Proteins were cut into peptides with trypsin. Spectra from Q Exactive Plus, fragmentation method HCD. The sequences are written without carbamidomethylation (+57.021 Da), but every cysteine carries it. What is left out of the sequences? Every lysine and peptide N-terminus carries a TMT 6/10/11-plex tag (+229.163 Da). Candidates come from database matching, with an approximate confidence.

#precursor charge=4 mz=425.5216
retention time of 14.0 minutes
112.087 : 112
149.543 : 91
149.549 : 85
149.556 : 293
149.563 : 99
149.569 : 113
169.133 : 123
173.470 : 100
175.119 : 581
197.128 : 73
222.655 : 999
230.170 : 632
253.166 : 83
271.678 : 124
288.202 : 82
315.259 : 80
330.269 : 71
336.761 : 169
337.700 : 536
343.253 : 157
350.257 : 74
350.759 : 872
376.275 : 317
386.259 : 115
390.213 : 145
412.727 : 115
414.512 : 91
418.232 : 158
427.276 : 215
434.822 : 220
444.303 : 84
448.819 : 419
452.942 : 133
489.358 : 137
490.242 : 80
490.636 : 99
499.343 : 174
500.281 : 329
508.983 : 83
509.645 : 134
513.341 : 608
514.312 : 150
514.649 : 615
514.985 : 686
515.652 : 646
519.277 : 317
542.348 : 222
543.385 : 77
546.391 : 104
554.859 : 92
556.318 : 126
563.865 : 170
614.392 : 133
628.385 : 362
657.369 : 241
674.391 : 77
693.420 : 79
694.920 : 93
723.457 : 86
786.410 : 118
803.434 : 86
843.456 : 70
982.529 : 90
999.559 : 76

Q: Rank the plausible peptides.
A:
#1 LKPVETELRR (confidence 0.99)

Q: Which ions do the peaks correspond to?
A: {"immonium R-NH3": 112.087, "internal PV-CO": 169.133, "y1": 175.119, "internal PV": 197.128, "y3^2+": 222.655, "whole tag": 230.170, "a1": 315.259, "y5^2+": 337.700, "b1": 343.253, "b2^2+": 350.759, "y3-NH3": 427.276, "y3": 444.303, "b4^2+": 448.819, "y9^3+": 452.942, "y8^2+": 500.281, "b9^3+": 508.983, "b5^2+": 513.341, "b6-H2O^2+": 554.859, "y4-NH3": 556.318, "b6^2+": 563.865, "b7^2+": 628.385, "y5-NH3": 657.369, "y5": 674.391, "y6-NH3": 786.410, "y6": 803.434, "y8-NH3": 982.529, "y8": 999.559}

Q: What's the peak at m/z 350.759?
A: What appears at m/z 350.759 is b2^2+, namely the first 2 residues (LK), charge 2+.

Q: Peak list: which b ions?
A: b1, b2, b4, b5, b6, b7 and b9.

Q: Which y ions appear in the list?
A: y1, y3, y5, y6, y8 and y9.

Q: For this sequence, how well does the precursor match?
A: The computed m/z is 425.5212; the error is therefore +0.9 ppm.